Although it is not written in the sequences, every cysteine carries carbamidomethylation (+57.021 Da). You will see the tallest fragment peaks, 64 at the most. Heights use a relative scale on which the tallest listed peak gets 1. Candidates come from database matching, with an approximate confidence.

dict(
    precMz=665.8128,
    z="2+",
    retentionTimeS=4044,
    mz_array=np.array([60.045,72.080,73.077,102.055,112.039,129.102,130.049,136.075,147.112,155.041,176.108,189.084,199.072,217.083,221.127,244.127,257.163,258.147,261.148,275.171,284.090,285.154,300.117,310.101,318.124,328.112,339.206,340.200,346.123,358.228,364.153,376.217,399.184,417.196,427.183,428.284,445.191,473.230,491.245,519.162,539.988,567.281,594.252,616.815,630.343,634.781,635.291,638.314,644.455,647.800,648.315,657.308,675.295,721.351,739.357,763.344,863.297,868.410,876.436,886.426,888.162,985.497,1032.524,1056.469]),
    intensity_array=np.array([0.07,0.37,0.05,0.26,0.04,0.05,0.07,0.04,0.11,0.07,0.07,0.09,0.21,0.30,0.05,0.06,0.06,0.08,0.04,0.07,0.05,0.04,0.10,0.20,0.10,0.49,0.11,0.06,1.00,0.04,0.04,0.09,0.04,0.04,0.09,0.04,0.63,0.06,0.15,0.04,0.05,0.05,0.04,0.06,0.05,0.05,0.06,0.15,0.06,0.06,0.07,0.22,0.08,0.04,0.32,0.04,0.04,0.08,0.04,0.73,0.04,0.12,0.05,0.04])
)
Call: [Formyl]-TSEVFTFDTQK (prob. 80%); TS[Formyl]EVFTFDTQK (prob. 5%)
Taxon: Haloferax mediterranei | Observed mass: 1329.611 Da
Matched peaks for the leading candidate: b3 = 346.123 | y7 = 886.426 | b4 = 445.191 | b3-H2O = 328.112 | immonium V = 72.080 | y6 = 739.357 | b2 = 217.083 | a1 = 102.055 | b2-H2O = 199.072 | y5 = 638.314 | y4 = 491.245 | y8 = 985.497 | y1 = 147.112 | a3 = 318.124 | y3 = 376.217 | a2 = 189.084 | b4-H2O = 427.183 | y2-NH3 = 258.147 | b6-H2O = 675.295 | y7-H2O = 868.410 | immonium S = 60.045 | y2 = 275.171 | b1 = 130.049 | y4-H2O = 473.230 | y1-H2O = 129.102 | a4 = 417.196 | y6-H2O = 721.351

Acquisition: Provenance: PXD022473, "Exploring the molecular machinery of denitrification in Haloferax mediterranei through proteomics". In terms of species, the sample is from Haloferax mediterranei ATCC 33500. The study characterises the membrane proteome of the haloarchaeon Haloferax mediterranei grown anaerobically with nitrate (denitrifying conditions). Membranes were solubilised with Triton X-100 into micelles, which were enriched for denitrification enzymes by two anion-exchange chromatography steps, and the crude extract and eluates were analysed by LC-MS/MS. Recorded for this sample: strain: R-4 (ATCC 33500); material: membrane fraction (detergent micelles); genotype: wild type; treatment: anaerobic with 50 mM nitrate (denitrifying); time: 6 days anaerobic incubation; medium: 20% salt water with 0.5% yeast extract; extract: Triton X-100 solubilised membrane proteins; method: reversed-phase peptide LC, positive ESI QTOF, Auto MS/MS. The protein sample was treated with trypsin for digestion. Tandem mass spectra were obtained by CID.